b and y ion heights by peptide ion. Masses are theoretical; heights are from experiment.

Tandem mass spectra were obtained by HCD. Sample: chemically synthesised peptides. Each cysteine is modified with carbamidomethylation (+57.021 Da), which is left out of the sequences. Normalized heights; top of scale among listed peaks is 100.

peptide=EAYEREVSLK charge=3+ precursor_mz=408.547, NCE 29
147.113 [64] y1; 174.118 [1] y3 2+; 201.087 [3] b2; 260.197 [14] y2;
347.229 [35] y3; 366.224 [44] y6 2+; 430.745 [100] y7 2+; 446.297 [10] y4;
512.277 [89] y8 2+; 547.796 [17] y9 2+; 575.340 [5] y5; 860.484 [1] y7

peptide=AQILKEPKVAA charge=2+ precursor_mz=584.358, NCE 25
161.092 [19] y2; 200.103 [99] b2; 260.160 [14] y3; 313.187 [55] b3;
426.271 [19] b4; 454.782 [22] b8 2+; 484.811 [22] y9 2+; 485.308 [45] y5;
504.316 [100] b9 2+; 539.835 [49] b10 2+; 548.840 [14] y10 2+; 614.351 [20] y6;
683.409 [39] b6; 742.446 [33] y7; 855.530 [51] y8; 908.556 [16] b8;
968.614 [40] y9

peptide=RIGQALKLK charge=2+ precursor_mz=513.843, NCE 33
147.113 [68] y1; 260.197 [50] y2; 384.248 [3] b7 2+; 388.292 [10] y3;
440.790 [58] b8 2+; 455.272 [12] b4; 501.376 [3] y4; 526.310 [38] b5;
639.394 [99] b6; 767.489 [100] b7; 880.573 [25] b8

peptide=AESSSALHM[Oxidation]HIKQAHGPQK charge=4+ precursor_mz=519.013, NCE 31
147.113 [6] y1; 201.087 [37] b2; 288.119 [1] b3; 372.224 [1] y3;
429.246 [7] y4; 447.251 [5] y8 2+; 476.582 [3] y12 3+; 503.793 [4] y9 2+;
514.277 [3] y13 3+; 537.956 [7] y14 3+; 566.305 [3] y5; 566.967 [16] y15 3+;
572.323 [3] y10 2+; 595.977 [18] y16 3+; 624.988 [100] y17 3+; 637.342 [4] y6;
645.840 [6] y11 2+; 668.002 [6] y18 3+; 714.370 [17] y12 2+; 765.400 [4] y7;
770.912 [8] y13 2+; 806.430 [7] y14 2+; 849.946 [13] y15 2+; 893.495 [9] y8

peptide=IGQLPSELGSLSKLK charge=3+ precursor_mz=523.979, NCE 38
147.113 [17] y1; 171.113 [27] b2; 260.197 [19] y2; 294.708 [3] y5 2+;
299.171 [98] b3; 338.224 [4] y6 2+; 366.734 [4] y7 2+; 388.292 [15] y3;
412.255 [17] b4; 423.276 [4] y8 2+; 475.324 [40] y4; 487.798 [1] y9 2+;
509.308 [3] b5; 531.314 [8] y10 2+; 579.840 [74] y11 2+; 588.408 [18] y5;
596.340 [2] b6; 636.382 [12] y12 2+; 675.440 [24] y6; 725.383 [13] b7;
728.922 [1] y14 2+; 732.461 [100] y7; 845.545 [36] y8; 895.488 [1] b9;
974.588 [18] y9; 1061.620 [37] y10; 1158.673 [62] y11; 1271.757 [5] y12

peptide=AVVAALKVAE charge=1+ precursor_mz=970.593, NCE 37
148.060 [4] y1; 171.113 [65] b2; 270.181 [86] b3; 341.218 [100] b4;
412.255 [54] b5; 446.261 [11] y4; 525.340 [6] b6; 653.434 [12] b7;
752.503 [12] b8; 800.488 [6] y8; 899.556 [29] y9

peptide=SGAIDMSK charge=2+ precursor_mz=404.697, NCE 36
145.061 [99] b2; 147.113 [56] y1; 216.098 [21] b3; 234.145 [100] y2;
365.185 [51] y3; 480.212 [69] y4; 593.296 [30] y5; 664.333 [12] y6;
721.355 [10] y7

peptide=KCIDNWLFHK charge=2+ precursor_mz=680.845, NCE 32
147.113 [45] y1; 284.172 [100] y2; 289.133 [31] b2; 402.217 [17] b3;
431.240 [53] y3; 517.244 [23] b4; 544.324 [25] y4; 607.792 [17] b9 2+;
616.798 [46] y9 2+; 631.287 [7] b5; 730.404 [17] y5; 817.366 [15] b6;
844.446 [33] y6; 930.450 [19] b7; 959.473 [48] y7; 1072.557 [53] y8;
1077.519 [49] b8; 1214.578 [17] b9; 1232.588 [66] y9

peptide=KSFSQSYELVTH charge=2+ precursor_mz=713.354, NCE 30
156.077 [100] y1; 216.134 [7] b2; 257.124 [81] y2; 356.193 [12] y3;
363.203 [5] b3; 450.235 [2] b4; 469.277 [9] y4; 479.219 [3] b8 2+;
535.761 [2] b9 2+; 578.293 [4] b5; 585.295 [1] b10 2+; 598.320 [5] y5;
605.791 [1] y10 2+; 635.819 [2] b11 2+; 665.325 [3] b6; 761.383 [5] y6;
828.389 [5] b7; 848.415 [11] y7; 957.431 [13] b8; 976.473 [3] y8;
1063.505 [9] y9; 1070.515 [17] b9; 1169.584 [18] b10; 1210.574 [6] y10;
1270.631 [11] b11; 1297.606 [10] y11

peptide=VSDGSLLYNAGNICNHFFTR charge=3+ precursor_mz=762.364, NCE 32
175.119 [60] y1; 187.108 [35] b2; 276.167 [23] y2; 423.235 [28] y3;
570.303 [47] y4; 633.296 [56] y10 2+; 668.814 [36] y11 2+; 707.362 [40] y5;
725.836 [48] y12 2+; 807.368 [87] y13 2+; 821.405 [35] y6; 863.910 [56] y14 2+;
920.452 [21] y15 2+; 981.436 [100] y7; 1093.508 [18] y19 2+; 1094.520 [24] y8;
1208.563 [31] y9; 1265.584 [69] y10; 1336.621 [40] y11; 1450.664 [48] y12;
1613.728 [29] y13

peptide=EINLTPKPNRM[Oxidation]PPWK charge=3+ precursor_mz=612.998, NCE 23
147.113 [6] y1; 243.134 [21] b2; 357.177 [14] b3; 470.261 [6] b4;
521.269 [5] y8 2+; 527.298 [4] y4; 571.309 [5] b5; 585.316 [4] y9 2+;
633.842 [68] y10 2+; 684.366 [53] y11 2+; 740.908 [26] y12 2+; 797.930 [100] y13 2+;
845.940 [3] b14 2+; 1041.530 [1] y8